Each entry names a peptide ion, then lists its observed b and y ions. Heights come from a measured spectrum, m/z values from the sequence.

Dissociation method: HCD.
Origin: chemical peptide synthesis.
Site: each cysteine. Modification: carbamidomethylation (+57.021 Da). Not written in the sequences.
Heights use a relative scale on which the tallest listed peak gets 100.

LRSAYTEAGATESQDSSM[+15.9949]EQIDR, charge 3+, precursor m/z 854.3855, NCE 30
175.119 | 46 <y1>; 270.192 | 7 <b2>; 290.146 | 70 <y2>; 403.230 | 43 <y3>
428.262 | 9 <b4>; 446.730 | 12 <b8²⁺>; 447.703 | 11 <y7²⁺>; 475.241 | 37 <b9²⁺>
510.759 | 12 <b10²⁺>; 531.289 | 35 <y4>; 561.283 | 18 <b11²⁺>; 591.325 | 22 <b5>
656.278 | 8 <y11²⁺>; 660.331 | 52 <y5>; 669.320 | 12 <b13²⁺>; 692.373 | 15 <b6>
807.367 | 25 <y6>; 821.415 | 65 <b7>; 892.452 | 55 <b8>; 894.399 | 41 <y7>
949.474 | 73 <b9>; 981.431 | 57 <y8>; 1020.511 | 100 <b10>; 1096.458 | 87 <y9>
1121.559 | 36 <b11>; 1224.516 | 34 <y10>; 1250.601 | 52 <b12>; 1311.548 | 55 <y11>
1337.633 | 20 <b13>; 1440.591 | 12 <y12>; 1465.692 | 14 <b14>

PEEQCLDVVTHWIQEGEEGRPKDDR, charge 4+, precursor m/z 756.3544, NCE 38
175.119 | 74 <y1>; 227.103 | 46 <b2>; 290.146 | 100 <y2>; 356.145 | 18 <b3>
405.173 | 5 <y3>; 422.225 | 9 <y7²⁺>; 484.204 | 11 <b4>; 486.746 | 4 <y8²⁺>
579.779 | 11 <y10²⁺>; 617.963 | 6 <y15³⁺>; 630.321 | 17 <y5>; 708.329 | 12 <y12²⁺>
764.871 | 24 <y13²⁺>; 843.443 | 5 <y7>; 857.911 | 38 <y14²⁺>; 872.345 | 17 <b7>
926.440 | 16 <y15²⁺>; 971.414 | 7 <b8>; 976.964 | 20 <y16²⁺>; 1026.498 | 7 <y17²⁺>
1076.032 | 6 <y18²⁺>; 1133.546 | 10 <y19²⁺>

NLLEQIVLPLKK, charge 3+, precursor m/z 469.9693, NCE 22
147.113 | 1 <y1>; 228.134 | 18 <b2>; 243.176 | 3 <y4²⁺>; 275.208 | 1 <y2>
299.718 | 3 <y5²⁺>; 341.218 | 4 <b3>; 349.252 | 2 <y6²⁺>; 388.292 | 1 <y3>
405.794 | 2 <y7²⁺>; 469.823 | 7 <y8²⁺>; 485.345 | 16 <y4>; 534.345 | 21 <y9²⁺>
590.887 | 100 <y10²⁺>; 598.320 | 4 <b5>; 598.429 | 11 <y5>; 647.429 | 8 <y11²⁺>
697.497 | 8 <y6>; 711.404 | 4 <b6>; 810.472 | 1 <b7>; 923.556 | 1 <b8>
938.640 | 1 <y8>; 1067.682 | 1 <y9>

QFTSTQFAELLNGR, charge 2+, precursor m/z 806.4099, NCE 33
175.119 | 94 <y1>; 232.140 | 19 <y2>; 276.134 | 29 <b2>; 346.183 | 21 <y3>
377.182 | 16 <b3>; 459.267 | 23 <y4>; 572.352 | 43 <y5>; 701.394 | 35 <y6>
772.431 | 53 <y7>; 919.500 | 100 <y8>; 1047.558 | 46 <y9>; 1148.606 | 37 <y10>
1235.638 | 46 <y11>; 1336.686 | 74 <y12>

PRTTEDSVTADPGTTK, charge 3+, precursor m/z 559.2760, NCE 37
147.113 | 5 <y1>; 228.632 | 1 <b4²⁺>; 248.160 | 7 <y2>; 252.145 | 3 <y5²⁺>
254.161 | 4 <b2>; 293.153 | 3 <b5²⁺>; 349.208 | 5 <y3>; 350.667 | 9 <b6²⁺>
355.209 | 1 <b3>; 394.183 | 6 <b7²⁺>; 406.230 | 5 <y4>; 456.257 | 3 <b4>
494.241 | 2 <b9²⁺>; 503.282 | 100 <y5>; 585.299 | 9 <b5>; 618.309 | 11 <y6>
689.346 | 11 <y7>; 700.326 | 31 <b6>; 787.358 | 39 <b7>; 790.394 | 22 <y8>
886.427 | 7 <b8>; 889.463 | 1 <y9>; 1173.538 | 1 <b11>

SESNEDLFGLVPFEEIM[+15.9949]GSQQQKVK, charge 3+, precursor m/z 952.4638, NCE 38
147.113 | 17 <y1>; 217.082 | 100 <b2>; 246.181 | 22 <y2>; 304.114 | 19 <b3>
374.276 | 25 <y3>; 418.157 | 7 <b4>; 502.335 | 21 <y4>; 525.274 | 4 <y9²⁺>
547.199 | 17 <b5>; 581.816 | 2 <y10²⁺>; 630.393 | 15 <y5>; 646.337 | 2 <y11²⁺>
662.226 | 10 <b6>; 710.859 | 5 <y12²⁺>; 758.452 | 9 <y6>; 775.310 | 4 <b7>
784.393 | 5 <y13²⁺>; 832.919 | 38 <y14²⁺>; 845.484 | 14 <y7>; 882.453 | 5 <y15²⁺>
902.505 | 50 <y8>; 979.400 | 2 <b9>; 1049.541 | 25 <y9>; 1092.484 | 2 <b10>
1162.625 | 11 <y10>; 1291.667 | 11 <y11>; 1420.710 | 11 <y12>; 1567.778 | 4 <y13>
1664.831 | 25 <y14>

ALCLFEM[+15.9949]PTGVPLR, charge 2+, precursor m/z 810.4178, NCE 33
175.119 | 14 <y1>; 185.128 | 12 <b2>; 288.203 | 2 <y2>; 345.159 | 71 <b3>
370.227 | 1 <y7²⁺>; 385.256 | 77 <y3>; 443.744 | 2 <y8²⁺>; 458.243 | 9 <b4>
484.324 | 4 <y4>; 508.266 | 1 <y9²⁺>; 541.346 | 12 <y5>; 581.800 | 1 <y10²⁺>
605.312 | 4 <b5>; 638.342 | 1 <y11²⁺>; 642.393 | 5 <y6>; 718.357 | 1 <y12²⁺>
734.354 | 5 <b6>; 739.446 | 100 <y7>; 881.390 | 3 <b7>; 886.482 | 23 <y8>
1015.524 | 29 <y9>; 1079.490 | 1 <b9>; 1136.511 | 1 <b10>; 1162.593 | 30 <y10>
1235.580 | 1 <b11>; 1275.677 | 11 <y11>; 1435.707 | 4 <y12>

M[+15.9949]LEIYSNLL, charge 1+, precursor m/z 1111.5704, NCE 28
261.127 | 57 <b2>; 390.169 | 100 <b3>; 503.253 | 70 <b4>; 609.324 | 11 <y5>
666.317 | 24 <b5>; 753.349 | 10 <b6>; 867.392 | 16 <b7>; 980.476 | 40 <b8>

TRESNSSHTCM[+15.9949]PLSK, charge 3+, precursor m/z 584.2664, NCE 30
147.113 | 65 <y1>; 234.145 | 74 <y2>; 444.282 | 26 <y4>; 450.202 | 51 <b8²⁺>
495.231 | 35 <y8²⁺>; 500.726 | 42 <b9²⁺>; 580.741 | 33 <b10²⁺>; 654.259 | 100 <b11²⁺>
751.348 | 17 <y6>; 759.327 | 31 <b13²⁺>; 762.338 | 87 <b7>; 802.843 | 21 <b14²⁺>
852.395 | 63 <y7>